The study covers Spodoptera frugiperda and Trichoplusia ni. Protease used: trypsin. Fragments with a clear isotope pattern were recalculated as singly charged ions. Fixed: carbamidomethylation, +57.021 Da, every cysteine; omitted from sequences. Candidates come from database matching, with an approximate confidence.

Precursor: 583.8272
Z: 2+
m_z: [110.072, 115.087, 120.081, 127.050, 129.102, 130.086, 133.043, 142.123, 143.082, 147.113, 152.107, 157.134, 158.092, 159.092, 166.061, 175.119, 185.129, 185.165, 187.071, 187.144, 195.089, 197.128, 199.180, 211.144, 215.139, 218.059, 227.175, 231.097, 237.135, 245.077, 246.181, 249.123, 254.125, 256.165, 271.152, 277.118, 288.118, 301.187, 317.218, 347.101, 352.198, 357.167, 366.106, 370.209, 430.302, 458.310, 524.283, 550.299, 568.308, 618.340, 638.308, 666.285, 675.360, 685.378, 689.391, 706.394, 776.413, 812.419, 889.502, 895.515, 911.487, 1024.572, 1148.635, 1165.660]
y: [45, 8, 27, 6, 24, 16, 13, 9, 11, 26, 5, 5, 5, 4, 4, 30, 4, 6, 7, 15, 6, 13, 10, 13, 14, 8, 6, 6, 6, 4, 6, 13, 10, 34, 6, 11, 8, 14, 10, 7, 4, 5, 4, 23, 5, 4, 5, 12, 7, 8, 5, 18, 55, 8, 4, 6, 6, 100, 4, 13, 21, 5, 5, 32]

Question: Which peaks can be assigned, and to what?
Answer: 110.07 (H immonium) | 115.09 (a2) | 133.04 (C(cam) immonium) | 143.08 (b2) | 158.09 (y1-NH3) | 175.12 (y1) | 256.17 (b3) | 458.31 (y4) | 618.34 (y5) | 675.36 (y6) | 812.42 (y7) | 911.49 (y8) | 1024.57 (y9)

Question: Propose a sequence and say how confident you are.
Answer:
  AALVHGCGLLR (near certain)